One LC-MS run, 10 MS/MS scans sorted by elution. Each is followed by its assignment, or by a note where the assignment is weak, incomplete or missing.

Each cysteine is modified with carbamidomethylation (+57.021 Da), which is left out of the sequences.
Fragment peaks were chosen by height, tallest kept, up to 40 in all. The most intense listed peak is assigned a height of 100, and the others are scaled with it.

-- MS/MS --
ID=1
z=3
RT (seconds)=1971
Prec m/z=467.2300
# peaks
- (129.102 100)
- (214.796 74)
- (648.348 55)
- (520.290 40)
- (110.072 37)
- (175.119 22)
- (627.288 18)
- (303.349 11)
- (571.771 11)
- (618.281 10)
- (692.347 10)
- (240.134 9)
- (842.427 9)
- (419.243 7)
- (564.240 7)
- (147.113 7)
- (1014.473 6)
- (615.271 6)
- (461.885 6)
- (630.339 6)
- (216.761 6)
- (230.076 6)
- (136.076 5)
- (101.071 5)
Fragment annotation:
175.119  y1 +R
419.243  y3 +MI
520.290  y4 +T
648.348  y5 +Q
842.427  y7 +GH
1014.473  y9 +GD
571.771  y11^2 +GA
615.271  b7
630.339  y5-18
627.288  y12-18^2
240.134  b2-18
230.076  internal GDG
101.071  Q immonium
110.072  H immonium
Matches:
- KEGAGDGHQTMIR - 0.99

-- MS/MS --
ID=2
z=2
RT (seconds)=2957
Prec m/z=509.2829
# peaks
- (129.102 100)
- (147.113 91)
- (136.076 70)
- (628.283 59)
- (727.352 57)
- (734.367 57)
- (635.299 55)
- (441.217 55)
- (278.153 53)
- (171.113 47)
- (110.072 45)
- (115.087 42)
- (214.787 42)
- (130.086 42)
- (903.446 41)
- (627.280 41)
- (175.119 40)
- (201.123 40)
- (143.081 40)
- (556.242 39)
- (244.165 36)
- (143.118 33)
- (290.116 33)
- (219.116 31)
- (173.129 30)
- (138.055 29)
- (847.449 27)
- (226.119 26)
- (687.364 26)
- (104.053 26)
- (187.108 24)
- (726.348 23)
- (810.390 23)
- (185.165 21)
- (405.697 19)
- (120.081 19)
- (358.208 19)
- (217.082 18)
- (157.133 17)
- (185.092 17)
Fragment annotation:
147.113  y1 +K
635.299  y7
734.367  y8 +V
847.449  y9 +I
171.113  b2 +VA
129.102  y1-18
130.086  y1-17
187.108  y2-17
143.118  a2
Matches:
- VAIVGETGSGK - 0.90

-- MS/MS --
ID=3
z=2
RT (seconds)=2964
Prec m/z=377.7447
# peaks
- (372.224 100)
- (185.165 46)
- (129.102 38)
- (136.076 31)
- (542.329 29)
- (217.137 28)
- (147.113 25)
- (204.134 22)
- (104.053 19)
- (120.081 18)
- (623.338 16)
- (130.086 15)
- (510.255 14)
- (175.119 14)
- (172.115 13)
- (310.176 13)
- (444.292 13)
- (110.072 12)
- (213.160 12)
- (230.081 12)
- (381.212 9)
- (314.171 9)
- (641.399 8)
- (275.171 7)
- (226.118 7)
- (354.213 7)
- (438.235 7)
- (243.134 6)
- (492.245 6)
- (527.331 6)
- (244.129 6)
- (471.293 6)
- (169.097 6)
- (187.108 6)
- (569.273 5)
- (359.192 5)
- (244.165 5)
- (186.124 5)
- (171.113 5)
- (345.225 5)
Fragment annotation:
147.113  y1 +K
204.134  y2 +G
275.171  y3 +A
372.224  y4 +P
471.293  y5 +V
542.329  y6 +A
641.399  y7 +V
213.160  b2 +IV
129.102  y1-18
130.086  y1-17
186.124  y2-18
187.108  y2-17
354.213  y4-18
185.165  a2
169.097  internal PA
171.113  internal VA
226.118  internal PAG
Matches:
- IVAVPAGK - 0.99

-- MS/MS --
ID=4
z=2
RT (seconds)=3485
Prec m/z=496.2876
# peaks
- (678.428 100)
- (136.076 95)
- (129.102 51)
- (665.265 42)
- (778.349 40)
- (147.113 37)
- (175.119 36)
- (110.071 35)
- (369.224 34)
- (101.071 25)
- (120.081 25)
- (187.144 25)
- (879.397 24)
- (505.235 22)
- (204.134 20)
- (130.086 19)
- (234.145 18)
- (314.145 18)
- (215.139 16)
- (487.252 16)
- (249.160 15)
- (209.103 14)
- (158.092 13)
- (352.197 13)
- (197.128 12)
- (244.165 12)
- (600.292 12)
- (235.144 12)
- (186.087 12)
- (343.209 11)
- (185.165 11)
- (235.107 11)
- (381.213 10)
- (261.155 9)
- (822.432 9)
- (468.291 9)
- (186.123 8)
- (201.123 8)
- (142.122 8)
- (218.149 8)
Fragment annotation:
175.119  y1 +R
369.224  y3 +PP
468.291  y4 +V
678.428  y6 +PL
186.087  b2 +NA
314.145  b3 +Q
352.197  y3-17
158.092  a2
101.071  Q immonium
Matches:
- NAQPLVPPR - 0.75

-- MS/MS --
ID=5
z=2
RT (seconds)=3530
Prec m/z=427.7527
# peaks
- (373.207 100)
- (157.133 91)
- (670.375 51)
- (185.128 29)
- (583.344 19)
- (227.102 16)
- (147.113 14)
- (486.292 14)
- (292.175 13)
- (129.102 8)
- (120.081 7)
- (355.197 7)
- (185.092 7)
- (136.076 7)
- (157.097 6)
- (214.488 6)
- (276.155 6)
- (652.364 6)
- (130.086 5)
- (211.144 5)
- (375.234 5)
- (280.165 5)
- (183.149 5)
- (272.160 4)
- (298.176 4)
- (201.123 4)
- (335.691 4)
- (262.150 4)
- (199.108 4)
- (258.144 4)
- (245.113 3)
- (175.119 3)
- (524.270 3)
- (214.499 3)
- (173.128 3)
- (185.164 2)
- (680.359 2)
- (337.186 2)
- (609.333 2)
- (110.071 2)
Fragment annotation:
147.113  y1 +K
276.155  y2 +E
373.207  y3 +P
486.292  y4 +L
583.344  y5 +P
292.175  y5^2
670.375  y6 +S
335.691  y6^2
185.128  b2 +AI
272.160  b3 +S
129.102  y1-18
130.086  y1-17
258.144  y2-18
355.197  y3-18
652.364  y6-18
157.133  a2
157.097  internal SP-28
173.128  internal IS-28
183.149  internal PL-28
185.092  internal SP
199.108  internal PE-28
201.123  internal IS
211.144  internal PL
227.102  internal PE
280.165  internal ISP-18
298.176  internal ISP
Matches:
- AISPLPEK - 0.95

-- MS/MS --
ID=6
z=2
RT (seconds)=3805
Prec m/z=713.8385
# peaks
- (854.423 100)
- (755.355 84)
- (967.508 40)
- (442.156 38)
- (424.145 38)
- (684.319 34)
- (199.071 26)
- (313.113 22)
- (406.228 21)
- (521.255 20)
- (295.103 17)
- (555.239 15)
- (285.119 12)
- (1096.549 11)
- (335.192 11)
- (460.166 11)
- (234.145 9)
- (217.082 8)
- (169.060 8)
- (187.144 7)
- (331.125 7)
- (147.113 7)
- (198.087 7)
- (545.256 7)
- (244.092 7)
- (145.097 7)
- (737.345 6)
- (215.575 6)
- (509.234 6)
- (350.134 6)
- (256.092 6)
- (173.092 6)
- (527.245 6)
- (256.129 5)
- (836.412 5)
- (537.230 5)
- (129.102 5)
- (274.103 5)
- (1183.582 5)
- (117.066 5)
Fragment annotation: nothing assigned
Matches: no confident match

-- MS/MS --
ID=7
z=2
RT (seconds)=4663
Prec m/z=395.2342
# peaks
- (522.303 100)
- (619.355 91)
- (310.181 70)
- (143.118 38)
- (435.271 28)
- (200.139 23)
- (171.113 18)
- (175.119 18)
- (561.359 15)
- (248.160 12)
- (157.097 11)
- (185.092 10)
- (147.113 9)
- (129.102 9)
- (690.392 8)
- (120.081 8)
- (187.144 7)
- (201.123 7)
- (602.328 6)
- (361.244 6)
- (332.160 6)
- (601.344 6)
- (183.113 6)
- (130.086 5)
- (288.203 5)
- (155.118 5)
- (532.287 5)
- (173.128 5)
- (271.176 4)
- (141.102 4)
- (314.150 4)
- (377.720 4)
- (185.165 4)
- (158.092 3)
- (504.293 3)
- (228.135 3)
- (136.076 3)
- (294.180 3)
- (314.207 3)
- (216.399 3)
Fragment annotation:
175.119  y1 +R
288.203  y2 +L
435.271  y3 +F
522.303  y4 +S
619.355  y5 +P
310.181  y5^2
690.392  y6 +A
171.113  b2 +VA
158.092  y1-17
271.176  y2-17
504.293  y4-18
601.344  y5-18
602.328  y5-17
143.118  a2
157.097  internal PS-28
185.092  internal PS
314.150  internal PSF-18
332.160  internal PSF
120.081  F immonium
Matches:
- VAPSFLR - 0.85
- VAPSFIR - 0.10
Mass alone cannot separate the I and L versions.

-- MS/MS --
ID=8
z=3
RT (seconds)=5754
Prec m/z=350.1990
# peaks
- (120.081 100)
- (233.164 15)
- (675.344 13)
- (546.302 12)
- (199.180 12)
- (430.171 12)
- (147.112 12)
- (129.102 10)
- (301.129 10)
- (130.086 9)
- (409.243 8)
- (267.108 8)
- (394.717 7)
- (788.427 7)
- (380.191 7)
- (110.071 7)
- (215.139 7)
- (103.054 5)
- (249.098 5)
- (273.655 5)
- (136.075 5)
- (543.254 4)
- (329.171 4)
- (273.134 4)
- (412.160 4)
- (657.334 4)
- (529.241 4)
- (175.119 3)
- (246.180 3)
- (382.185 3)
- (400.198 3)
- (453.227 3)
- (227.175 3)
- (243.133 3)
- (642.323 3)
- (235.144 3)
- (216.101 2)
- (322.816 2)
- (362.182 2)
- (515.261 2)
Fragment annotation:
147.112  y1 +K
246.180  y2 +V
409.243  y3 +Y
546.302  y4 +H
273.655  y4^2
675.344  y5 +E
788.427  y6 +L
394.717  y6^2
129.102  y1-18
130.086  y1-17
657.334  y5-18
329.171  y5-18^2
233.164  a2
199.180  internal LL-28
215.139  internal LE-28
227.175  internal LL
243.133  internal LE
249.098  internal EH-18
267.108  internal EH
273.134  internal HY-28
301.129  internal HY
362.182  internal LEH-18
380.191  internal LEH
400.198  internal HYV
412.160  internal EHY-18
430.171  internal EHY
529.241  internal EHYV
543.254  internal LEHY
110.071  H immonium
120.081  F immonium
136.075  Y immonium
Matches:
- FLLEHYVK - 0.98

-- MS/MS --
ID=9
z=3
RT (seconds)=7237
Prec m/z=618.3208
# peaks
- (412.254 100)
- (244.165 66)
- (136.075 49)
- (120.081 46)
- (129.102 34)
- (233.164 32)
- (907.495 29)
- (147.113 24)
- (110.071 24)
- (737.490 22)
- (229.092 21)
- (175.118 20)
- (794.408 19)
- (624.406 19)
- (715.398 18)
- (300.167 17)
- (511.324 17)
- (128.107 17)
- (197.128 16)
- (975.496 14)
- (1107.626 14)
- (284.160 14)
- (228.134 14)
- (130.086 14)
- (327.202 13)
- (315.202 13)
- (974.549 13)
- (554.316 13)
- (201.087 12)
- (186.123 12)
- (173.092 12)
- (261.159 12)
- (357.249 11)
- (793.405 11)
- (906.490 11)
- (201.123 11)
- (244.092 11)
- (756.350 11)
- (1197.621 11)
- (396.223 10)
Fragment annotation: nothing assigned
Matches: no peptide assigned

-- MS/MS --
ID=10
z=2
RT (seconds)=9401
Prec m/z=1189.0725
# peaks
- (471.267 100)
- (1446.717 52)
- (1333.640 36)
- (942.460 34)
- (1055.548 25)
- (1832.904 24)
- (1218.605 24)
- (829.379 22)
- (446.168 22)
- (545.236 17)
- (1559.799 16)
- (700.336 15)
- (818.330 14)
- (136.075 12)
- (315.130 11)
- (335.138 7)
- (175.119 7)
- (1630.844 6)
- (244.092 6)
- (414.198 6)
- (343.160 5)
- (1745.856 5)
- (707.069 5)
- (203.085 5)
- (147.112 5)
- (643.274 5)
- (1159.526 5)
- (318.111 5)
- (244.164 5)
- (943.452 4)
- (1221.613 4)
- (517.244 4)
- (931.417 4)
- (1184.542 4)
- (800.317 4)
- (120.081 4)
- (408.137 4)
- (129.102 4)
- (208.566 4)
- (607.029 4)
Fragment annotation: nothing assigned
Matches: unidentified

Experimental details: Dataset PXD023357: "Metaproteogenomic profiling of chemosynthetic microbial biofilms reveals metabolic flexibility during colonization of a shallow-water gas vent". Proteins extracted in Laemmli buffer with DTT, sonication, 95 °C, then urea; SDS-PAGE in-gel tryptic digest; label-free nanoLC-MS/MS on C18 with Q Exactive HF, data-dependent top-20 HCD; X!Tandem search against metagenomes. Sample conditions: organism: microbial mat metagenome (Epsilon- and Gammaproteobacteria); material: filamentous microbial biofilm; setting: shallow-water marine gas vent, about 3 m depth; extract: total protein, Laemmli buffer and urea, in-gel trypsin digest; method: label-free nanoLC-MS/MS, C18, Q Exactive HF, data-dependent acquisition. The proteins underwent trypsin digestion.